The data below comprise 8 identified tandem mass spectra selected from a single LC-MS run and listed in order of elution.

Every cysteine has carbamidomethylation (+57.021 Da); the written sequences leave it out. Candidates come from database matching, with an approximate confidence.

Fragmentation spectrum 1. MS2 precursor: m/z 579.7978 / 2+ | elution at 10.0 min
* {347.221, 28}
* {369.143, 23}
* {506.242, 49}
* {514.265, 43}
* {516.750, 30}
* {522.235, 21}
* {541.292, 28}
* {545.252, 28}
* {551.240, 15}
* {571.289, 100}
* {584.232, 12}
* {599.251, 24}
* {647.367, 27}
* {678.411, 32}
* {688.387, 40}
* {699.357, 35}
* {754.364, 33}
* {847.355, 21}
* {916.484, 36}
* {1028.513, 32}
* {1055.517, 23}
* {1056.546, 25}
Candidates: {"NQNNQVNSLK": "90%"}
Monoisotopic mass: 1157.5789 Da | Protein: DUF5655 domain-containing protein (Fjoh_4398, A5FBL6)
Ion assignments: {"y9-NH3^2+": 514.27, "precursor-NH3^2+": 571.29, "b5": 599.25, "y6": 688.39, "y8": 916.48}

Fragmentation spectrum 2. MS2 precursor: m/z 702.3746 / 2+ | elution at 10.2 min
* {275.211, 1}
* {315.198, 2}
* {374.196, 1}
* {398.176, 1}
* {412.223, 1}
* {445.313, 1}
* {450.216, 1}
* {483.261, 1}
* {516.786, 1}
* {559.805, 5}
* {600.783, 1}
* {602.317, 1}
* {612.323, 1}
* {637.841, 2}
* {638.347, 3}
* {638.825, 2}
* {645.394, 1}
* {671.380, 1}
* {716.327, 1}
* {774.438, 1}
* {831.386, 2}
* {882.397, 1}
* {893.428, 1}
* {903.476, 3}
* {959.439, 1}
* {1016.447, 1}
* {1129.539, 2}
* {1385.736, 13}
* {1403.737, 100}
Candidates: {"EGVSKEEAEGLKK": "90%"}
Monoisotopic mass: 1402.7304 Da | Protein: Large ribosomal subunit protein bL12 (rplL, A5FIJ2)
Ion assignments: {"y2": 275.21, "y4": 445.31, "b5-H2O": 483.26, "y10^2+": 559.81, "y12^2+": 637.84, "y6": 645.39, "y7": 774.44, "y8": 903.48, "b9": 959.44, "b10": 1016.45, "b11": 1129.54, "precursor": 1403.74}

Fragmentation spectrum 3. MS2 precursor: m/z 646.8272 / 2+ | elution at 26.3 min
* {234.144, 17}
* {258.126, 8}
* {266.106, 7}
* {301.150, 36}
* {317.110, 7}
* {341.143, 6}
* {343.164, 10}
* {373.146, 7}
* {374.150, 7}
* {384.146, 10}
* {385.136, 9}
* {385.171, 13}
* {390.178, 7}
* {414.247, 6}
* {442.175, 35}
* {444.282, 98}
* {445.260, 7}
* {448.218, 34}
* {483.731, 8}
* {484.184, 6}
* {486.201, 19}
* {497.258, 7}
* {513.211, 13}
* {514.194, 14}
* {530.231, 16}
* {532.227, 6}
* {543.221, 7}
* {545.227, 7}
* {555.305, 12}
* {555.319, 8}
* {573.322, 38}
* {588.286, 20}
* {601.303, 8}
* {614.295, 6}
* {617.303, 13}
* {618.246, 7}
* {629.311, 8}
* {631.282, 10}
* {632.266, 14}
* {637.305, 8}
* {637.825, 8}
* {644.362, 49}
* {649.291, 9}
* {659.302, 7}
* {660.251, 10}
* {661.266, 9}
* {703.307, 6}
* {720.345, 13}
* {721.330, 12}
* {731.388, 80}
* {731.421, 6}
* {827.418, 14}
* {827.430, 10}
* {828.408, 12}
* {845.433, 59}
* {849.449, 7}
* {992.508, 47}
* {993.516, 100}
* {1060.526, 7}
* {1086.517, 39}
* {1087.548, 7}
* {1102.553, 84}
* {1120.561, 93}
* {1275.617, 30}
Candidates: {"TAQFNSAEPISK": "99%"}
Monoisotopic mass: 1291.6408 Da | Protein: CarboxypepD_reg-like domain-containing protein (SAMN05444388_103111, A0A1M5KKC6)
Ion assignments: {"y2": 234.14, "b3": 301.15, "internal SAEP": 385.17, "internal QFN": 390.18, "y4": 444.28, "b4": 448.22, "y5": 573.32, "b6-H2O": 631.28, "b6-NH3": 632.27, "precursor-H2O^2+": 637.83, "y6": 644.36, "b6": 649.29, "b7-NH3": 703.31, "y7": 731.39, "y8-H2O": 827.43, "y8-NH3": 828.41, "y8": 845.43, "y9": 992.51, "y10-H2O": 1102.55, "y10": 1120.56}

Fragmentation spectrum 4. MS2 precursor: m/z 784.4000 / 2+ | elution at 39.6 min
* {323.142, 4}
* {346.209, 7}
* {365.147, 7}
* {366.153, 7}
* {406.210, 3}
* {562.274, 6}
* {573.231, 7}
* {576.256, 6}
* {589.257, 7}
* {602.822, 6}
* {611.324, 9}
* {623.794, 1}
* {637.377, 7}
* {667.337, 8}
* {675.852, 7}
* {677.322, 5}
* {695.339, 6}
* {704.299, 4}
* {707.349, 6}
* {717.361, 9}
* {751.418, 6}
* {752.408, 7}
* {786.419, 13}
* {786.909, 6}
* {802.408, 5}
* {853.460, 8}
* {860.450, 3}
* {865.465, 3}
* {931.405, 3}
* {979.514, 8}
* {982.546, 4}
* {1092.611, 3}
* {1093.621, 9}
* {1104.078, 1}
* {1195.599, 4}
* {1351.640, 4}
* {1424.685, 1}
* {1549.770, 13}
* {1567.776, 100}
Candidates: {"SMEQLDLNYKQAK": "90%"}
Monoisotopic mass: 1566.7712 Da
Ion assignments: {"y3": 346.21, "b5": 589.26, "y5": 637.38, "b6": 704.30, "y6": 751.42, "b8": 931.41, "y8": 979.51, "y9": 1092.61, "precursor": 1567.78}

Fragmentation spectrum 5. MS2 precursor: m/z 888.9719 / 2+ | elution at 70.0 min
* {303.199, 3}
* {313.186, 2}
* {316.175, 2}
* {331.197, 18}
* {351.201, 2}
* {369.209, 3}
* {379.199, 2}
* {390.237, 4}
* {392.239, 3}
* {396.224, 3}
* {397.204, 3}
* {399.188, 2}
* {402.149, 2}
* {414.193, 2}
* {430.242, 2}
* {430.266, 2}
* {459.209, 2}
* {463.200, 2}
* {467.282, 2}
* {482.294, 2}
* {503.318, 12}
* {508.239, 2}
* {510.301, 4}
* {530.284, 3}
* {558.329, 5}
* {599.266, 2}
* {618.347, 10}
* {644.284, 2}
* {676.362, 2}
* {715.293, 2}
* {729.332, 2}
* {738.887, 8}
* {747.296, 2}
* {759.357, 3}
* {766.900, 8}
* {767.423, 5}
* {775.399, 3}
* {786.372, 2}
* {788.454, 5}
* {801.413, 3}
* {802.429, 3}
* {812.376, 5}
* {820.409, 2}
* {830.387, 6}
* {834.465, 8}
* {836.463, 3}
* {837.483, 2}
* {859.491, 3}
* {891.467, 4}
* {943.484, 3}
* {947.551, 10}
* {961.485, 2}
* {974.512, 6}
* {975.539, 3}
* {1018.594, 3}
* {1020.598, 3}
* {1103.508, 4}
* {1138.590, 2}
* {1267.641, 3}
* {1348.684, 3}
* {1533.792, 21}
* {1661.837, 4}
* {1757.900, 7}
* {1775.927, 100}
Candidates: {"SVELTDNALYIQVPSK": "90%"}
Monoisotopic mass: 1775.9305 Da | Protein: Chromosomal replication initiator protein DnaA (dnaA, A0A1J7BZ45)
Ion assignments: {"y3-H2O": 313.19, "y3": 331.20, "y4": 430.27, "b5": 530.28, "y5": 558.33, "b7": 759.36, "b8-H2O": 812.38, "b8": 830.39, "y7": 834.47, "y15-H2O^2+": 836.46, "b9": 943.48, "y8": 947.55, "y9": 1018.59}
Probably co-isolated: IEGPIQYDAAVDLSVGK, charge 2, m/z 887.96; its peaks: y4 390.24, y5 503.32, y6 618.35, y8 788.45, b7 801.41, y9 859.49, y10 974.51, y16 1661.84

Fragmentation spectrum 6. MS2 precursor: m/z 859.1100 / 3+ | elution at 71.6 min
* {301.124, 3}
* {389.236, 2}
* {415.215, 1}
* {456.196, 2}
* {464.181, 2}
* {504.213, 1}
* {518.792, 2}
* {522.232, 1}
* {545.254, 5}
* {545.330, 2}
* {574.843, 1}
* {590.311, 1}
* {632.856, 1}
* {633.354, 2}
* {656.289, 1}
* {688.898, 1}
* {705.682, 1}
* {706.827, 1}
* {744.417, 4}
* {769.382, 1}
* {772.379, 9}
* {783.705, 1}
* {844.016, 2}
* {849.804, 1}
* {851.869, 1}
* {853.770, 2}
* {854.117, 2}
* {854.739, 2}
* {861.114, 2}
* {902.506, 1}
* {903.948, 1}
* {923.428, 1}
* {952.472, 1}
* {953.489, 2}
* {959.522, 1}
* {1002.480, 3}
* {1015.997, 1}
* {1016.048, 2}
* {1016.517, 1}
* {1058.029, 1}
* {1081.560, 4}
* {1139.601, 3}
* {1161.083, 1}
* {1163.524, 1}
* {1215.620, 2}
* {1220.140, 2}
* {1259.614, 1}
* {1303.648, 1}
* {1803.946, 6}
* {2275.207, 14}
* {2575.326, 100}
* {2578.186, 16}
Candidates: {"HYLMNIPTNDIDLYKAQGVELK": "90%"}
Monoisotopic mass: 2574.3152 Da
Ion assignments: {"b2": 301.12, "y3": 389.24, "b4": 545.25, "y5": 545.33, "y10^2+": 574.84, "internal PTNDID": 656.29, "y12^2+": 688.90, "y7": 744.42, "b6": 772.38, "b8-H2O": 952.47, "b17^2+": 1016.00, "y18^2+": 1016.05, "y19^2+": 1081.56, "y16": 1803.95, "y20": 2275.21, "precursor": 2575.33}

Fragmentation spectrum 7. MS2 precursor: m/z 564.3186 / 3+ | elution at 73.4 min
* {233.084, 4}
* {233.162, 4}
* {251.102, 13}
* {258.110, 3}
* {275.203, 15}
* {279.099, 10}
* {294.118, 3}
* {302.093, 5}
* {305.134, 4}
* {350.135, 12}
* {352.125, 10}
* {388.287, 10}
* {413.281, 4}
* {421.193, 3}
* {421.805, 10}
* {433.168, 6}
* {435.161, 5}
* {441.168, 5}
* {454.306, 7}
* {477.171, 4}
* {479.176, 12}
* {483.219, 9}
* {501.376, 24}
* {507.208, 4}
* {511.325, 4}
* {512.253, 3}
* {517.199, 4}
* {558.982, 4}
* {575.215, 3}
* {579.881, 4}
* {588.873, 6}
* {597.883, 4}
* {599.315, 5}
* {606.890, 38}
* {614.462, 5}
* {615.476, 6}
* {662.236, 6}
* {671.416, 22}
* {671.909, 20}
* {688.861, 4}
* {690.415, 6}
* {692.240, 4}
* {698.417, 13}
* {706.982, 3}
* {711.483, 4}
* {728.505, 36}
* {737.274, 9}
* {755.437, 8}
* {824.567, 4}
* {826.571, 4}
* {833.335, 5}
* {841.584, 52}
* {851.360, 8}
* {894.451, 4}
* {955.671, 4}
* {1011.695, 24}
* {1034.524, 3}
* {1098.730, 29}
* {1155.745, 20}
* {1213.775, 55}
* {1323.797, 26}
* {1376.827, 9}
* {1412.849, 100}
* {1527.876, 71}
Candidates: {"YDAEGGSGIINIILKK": "99%"}
Monoisotopic mass: 1689.9301 Da
Ion assignments: {"a2": 251.10, "internal AEG": 258.11, "y2": 275.20, "b2": 279.10, "b3": 350.14, "y3": 388.29, "internal IINI": 454.31, "b4": 479.18, "y4": 501.38, "b6-H2O": 575.22, "y12-H2O^2+": 597.88, "y12^2+": 606.89, "y5": 614.46, "b7-H2O": 662.24, "y13^2+": 671.42, "y14-NH3^2+": 698.42, "y6-NH3": 711.48, "y6": 728.51, "b8": 737.27, "y15-H2O^2+": 755.44, "y7-NH3": 824.57, "y7": 841.58, "y9": 1011.70, "y10": 1098.73, "y11": 1155.75, "y13-H2O": 1323.80, "y14": 1412.85, "y15": 1527.88}

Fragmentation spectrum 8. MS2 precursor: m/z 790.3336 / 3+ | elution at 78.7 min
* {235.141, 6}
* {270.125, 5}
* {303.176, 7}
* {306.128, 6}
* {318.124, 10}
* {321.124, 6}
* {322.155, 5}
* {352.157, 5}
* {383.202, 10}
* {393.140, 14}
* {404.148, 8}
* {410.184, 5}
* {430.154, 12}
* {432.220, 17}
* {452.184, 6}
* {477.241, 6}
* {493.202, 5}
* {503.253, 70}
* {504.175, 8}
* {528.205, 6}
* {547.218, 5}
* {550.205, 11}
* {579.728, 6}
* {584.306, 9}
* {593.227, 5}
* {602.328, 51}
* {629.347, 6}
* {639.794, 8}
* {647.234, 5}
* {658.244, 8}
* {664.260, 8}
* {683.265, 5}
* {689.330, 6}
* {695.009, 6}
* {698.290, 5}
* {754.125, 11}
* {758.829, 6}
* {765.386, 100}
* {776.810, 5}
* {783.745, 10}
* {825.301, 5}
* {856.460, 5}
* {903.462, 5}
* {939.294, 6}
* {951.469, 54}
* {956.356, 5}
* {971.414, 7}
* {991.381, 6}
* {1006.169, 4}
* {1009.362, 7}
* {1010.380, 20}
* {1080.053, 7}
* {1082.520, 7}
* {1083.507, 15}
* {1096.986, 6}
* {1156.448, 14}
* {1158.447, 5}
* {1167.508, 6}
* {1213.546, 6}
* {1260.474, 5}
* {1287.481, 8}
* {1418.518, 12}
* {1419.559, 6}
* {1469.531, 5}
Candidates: {"AENDYATEDFMMWYVAEQR": "99%"}
Monoisotopic mass: 2367.9776 Da | Protein: Ferritin (SAMN05444388_109126, A0A1M5S586)
Ion assignments: {"y2": 303.18, "y6^2+": 383.20, "internal NDY": 393.14, "b4": 430.15, "y3": 432.22, "y4": 503.25, "y5-H2O": 584.31, "b5": 593.23, "y5": 602.33, "b6-NH3": 647.23, "b6": 664.26, "y6": 765.39, "y7": 951.47, "b9-H2O": 991.38, "b9": 1009.36, "y8": 1082.52, "b10": 1156.45, "y9": 1213.55, "b11": 1287.48, "b12": 1418.52}

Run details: The sample is from Flavobacterium johnsoniae. Sample conditions: medium: CYE medium. Proteolytic enzyme: trypsin. The peptides were measured on timsTOF Pro.